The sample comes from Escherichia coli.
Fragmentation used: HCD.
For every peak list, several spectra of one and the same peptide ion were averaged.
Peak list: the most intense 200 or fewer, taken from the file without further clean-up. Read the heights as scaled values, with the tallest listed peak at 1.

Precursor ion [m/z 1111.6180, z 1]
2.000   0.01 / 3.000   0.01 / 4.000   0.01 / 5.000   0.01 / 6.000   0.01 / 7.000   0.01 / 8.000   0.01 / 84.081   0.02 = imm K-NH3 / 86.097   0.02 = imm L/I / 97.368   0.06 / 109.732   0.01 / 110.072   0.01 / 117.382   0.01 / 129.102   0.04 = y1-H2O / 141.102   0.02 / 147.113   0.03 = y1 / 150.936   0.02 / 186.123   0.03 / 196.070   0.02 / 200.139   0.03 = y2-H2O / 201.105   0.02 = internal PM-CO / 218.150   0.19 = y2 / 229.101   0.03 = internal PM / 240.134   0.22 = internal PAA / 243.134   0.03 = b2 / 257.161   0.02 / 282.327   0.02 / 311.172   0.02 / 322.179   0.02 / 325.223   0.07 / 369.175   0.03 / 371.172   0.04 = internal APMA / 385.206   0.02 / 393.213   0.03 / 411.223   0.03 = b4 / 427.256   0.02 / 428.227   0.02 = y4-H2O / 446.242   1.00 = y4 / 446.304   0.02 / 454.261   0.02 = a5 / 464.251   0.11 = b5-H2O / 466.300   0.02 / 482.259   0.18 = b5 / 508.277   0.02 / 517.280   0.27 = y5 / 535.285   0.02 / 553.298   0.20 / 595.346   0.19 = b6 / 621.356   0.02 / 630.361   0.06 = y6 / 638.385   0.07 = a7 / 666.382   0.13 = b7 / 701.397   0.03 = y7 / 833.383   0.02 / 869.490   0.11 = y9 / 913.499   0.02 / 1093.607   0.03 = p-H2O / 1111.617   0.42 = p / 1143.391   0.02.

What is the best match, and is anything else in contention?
{"ELPAALAPMAK": "99%"}

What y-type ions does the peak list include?
y1, y2, y4, y5, y6, y7 and y9.

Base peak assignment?
m/z: 446.242 | Ion: y4 | Description: the last 4 residues (PMAK), charge 1+

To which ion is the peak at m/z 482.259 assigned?
It is b5 at m/z 482.259: the first 5 residues (ELPAA), charge 1+.

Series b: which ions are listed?
b2, b4, b5, b6 and b7.